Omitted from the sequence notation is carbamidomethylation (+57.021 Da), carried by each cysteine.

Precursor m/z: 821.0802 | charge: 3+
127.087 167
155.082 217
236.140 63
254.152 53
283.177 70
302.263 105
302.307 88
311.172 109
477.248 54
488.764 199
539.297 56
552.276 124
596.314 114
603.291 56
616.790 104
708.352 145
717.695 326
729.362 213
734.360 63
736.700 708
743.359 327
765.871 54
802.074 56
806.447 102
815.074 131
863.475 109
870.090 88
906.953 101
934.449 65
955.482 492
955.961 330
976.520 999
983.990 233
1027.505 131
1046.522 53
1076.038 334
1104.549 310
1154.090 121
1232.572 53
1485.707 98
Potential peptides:
#1 GPVGPSGPPGKDGTSGHP(ox)GPIGPP(ox)GPR: 0.65
Precursor neutral mass: 2460.219 Da
Ion assignments: 127.087 (a2), 155.082 (b2), 236.140 (b3-H2O), 254.152 (b3), 283.177 (a4), 311.172 (b4), 477.248 (b6-H2O), 488.764 (y10++), 539.297 (y5), 552.276 (b7), 596.314 (y6), 708.352 (y15++), 734.360 (b17-H2O++), 736.700 (y24+++), 743.359 (b17++), 765.871 (y16++), 802.074 (y26+++), 806.447 (y8), 815.074 (p-H2O+++), 863.475 (y9), 906.953 (y19++), 955.482 (y20++), 976.520 (y10), 983.990 (y21++), 1027.505 (y22++), 1046.522 (b12), 1076.038 (y23++), 1104.549 (y24++), 1154.090 (y25++), 1485.707 (b17)

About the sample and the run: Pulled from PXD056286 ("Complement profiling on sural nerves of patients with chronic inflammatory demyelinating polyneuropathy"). The origin of the sample is Homo sapiens. Conditions of this sample: material: sural nerve. Protein cleavage by trypsin. MS2 spectra: HCD, acquired on Q Exactive HF.